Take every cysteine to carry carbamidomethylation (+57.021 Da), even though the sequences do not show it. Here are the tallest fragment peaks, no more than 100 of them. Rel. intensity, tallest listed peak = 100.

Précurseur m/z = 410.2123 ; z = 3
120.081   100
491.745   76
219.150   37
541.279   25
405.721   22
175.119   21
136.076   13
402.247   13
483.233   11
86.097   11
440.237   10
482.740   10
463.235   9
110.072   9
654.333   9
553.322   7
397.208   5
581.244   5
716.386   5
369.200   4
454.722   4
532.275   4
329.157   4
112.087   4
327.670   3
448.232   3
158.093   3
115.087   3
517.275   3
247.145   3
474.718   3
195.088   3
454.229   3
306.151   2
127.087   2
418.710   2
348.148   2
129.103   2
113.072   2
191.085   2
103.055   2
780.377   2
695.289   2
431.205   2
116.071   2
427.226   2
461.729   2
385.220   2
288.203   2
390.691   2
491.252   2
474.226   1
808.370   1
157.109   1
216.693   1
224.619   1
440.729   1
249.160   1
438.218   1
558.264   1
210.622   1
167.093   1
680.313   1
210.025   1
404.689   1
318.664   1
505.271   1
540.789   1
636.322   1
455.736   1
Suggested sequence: FVGN[Deamidated]RHDNLR
Probability correct: 98%
Modifications: deamidation on N4
Molecular formula: C52H81N19O16
Backbone bonds with an ion: 9 of 9
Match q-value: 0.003
From protein: Putative Vitamin B12 transporter BtuB (NITINOP_2550, A0A0S4L0I7)
Position in protein: 607-616
Species: Candidatus Nitrospira
Order not shown by the fragments: none
Annotated peaks:
ion	m/z
imm. F	120.081
y8++	491.745
a2	219.150
y9++	541.279
y6++	405.721
y1	175.119
y3	402.247
y8-NH3++	483.233
imm. L/I	86.097
y8-H2O++	482.740
y7++	463.235
imm. H	110.072
y5	654.333
y6-NH3++	397.208
y7-NH3++	454.722
y9-H2O++	532.275
internal GN[Deamidated]R	329.157
imm. R-NH3	112.087
y5++	327.670
y1-NH3	158.093
y4	517.275
b2	247.145
y7-H2O++	454.229
y3-NH3	385.220
y2	288.203
y1-H2O	157.109
b5-NH3	558.264
y5-H2O++	318.664
y5-H2O	636.322

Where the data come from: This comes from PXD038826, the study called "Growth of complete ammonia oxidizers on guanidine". Sampled organism(s): Candidatus Nitrospira inopinata. Proteins were cut into peptides with trypsin. The instrument was Q Exactive HF, and the fragmentation method was HCD.